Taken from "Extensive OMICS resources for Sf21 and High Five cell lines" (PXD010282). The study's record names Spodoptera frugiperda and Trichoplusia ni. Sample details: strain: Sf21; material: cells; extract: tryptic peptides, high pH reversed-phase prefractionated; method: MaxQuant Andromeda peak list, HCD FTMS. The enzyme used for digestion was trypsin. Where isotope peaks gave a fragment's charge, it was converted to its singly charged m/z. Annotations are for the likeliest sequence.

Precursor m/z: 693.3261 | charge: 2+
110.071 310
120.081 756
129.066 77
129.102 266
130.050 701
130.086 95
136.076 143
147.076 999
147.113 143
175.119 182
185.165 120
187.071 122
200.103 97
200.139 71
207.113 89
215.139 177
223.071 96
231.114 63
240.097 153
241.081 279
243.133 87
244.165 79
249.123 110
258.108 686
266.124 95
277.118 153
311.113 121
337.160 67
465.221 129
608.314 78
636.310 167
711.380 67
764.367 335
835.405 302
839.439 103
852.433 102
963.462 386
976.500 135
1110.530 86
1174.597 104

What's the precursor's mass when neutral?
The neutral mass is 1384.638 Da, from (m/z − 1.00728) × 2.

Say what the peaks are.
y1 (147.076) | b2 (187.071) | b3 (258.108) | b6 (636.310) | b8 (764.367) | b9 (835.405) | b10 (963.462) | b11 (1110.530) | y1-H2O (129.066) | y1-NH3 (130.050) | b3-H2O (240.097) | a6 (608.314) | AQ internal (200.103) | FE-CO internal (249.123) | QH internal (266.124) | FE internal (277.118) | HGAA internal (337.160) | immonium H (110.071) | immonium F (120.081)

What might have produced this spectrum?
ADALQHGAAQFEQ
Probability: 0.99

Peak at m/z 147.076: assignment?
For m/z 147.076, the assignment is y1: the last residue (Q), charge 1+.

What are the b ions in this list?
b2, b3, b6, b8, b9, b10 and b11.